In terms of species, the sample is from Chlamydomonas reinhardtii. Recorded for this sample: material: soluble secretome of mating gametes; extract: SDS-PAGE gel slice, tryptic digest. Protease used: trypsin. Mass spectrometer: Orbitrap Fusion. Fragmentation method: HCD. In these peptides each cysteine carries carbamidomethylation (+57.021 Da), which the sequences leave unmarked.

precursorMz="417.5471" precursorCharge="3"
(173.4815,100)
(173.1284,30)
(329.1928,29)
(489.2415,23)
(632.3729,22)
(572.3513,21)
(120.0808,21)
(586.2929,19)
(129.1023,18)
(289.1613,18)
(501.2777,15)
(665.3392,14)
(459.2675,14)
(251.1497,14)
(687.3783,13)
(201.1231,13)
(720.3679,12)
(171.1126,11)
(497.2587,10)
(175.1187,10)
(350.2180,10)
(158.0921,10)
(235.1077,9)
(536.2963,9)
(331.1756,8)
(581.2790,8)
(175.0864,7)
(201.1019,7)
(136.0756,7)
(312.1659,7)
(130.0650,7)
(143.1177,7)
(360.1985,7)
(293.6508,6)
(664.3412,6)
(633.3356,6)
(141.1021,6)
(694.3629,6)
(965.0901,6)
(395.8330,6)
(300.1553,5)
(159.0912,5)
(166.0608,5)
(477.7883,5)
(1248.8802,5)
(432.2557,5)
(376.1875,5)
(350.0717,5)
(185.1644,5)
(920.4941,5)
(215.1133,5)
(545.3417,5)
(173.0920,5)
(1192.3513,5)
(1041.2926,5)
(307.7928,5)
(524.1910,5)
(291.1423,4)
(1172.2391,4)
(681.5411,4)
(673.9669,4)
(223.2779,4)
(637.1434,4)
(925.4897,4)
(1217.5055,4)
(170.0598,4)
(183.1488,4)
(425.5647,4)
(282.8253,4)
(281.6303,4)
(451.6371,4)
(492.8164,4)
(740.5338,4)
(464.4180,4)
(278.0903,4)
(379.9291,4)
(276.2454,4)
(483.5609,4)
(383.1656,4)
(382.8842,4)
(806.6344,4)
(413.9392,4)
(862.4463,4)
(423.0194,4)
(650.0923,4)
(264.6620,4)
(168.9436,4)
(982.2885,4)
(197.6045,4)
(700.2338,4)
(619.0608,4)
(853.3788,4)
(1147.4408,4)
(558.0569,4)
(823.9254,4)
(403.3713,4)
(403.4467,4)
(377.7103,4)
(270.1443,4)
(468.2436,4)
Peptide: IHVWEPAEGGR
Estimated confidence: 99%
Modifications: none
Formula: C56H83N17O16
Calculated monoisotopic mass: 1249.6204 Da
Precursor mass error: -0.7 ppm
Matched intensity: 17%
Cleavages seen: 7 of 10
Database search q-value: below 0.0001
Protein: Glutamate-rich WD repeat-containing protein 1 (CHLRE_17g724850v5, A0A2K3CQJ9)
Residues: 272-282
Protein's organism: Chlamydomonas reinhardtii
Precursor neutral mass: 1249.619 Da
Order not shown by the fragments: I1-H2, A7-E8
Peak identities: [(489.2415, "y5"), (586.2929, "y6"), (289.1613, "y3"), (665.3392, "b5"), (251.1497, "b2"), (175.1187, "y1"), (350.2180, "b3"), (158.0921, "y1-NH3"), (536.2963, "b4"), (293.6508, "y6^2+"), (159.0912, "imm W"), (215.1133, "y2-NH3")]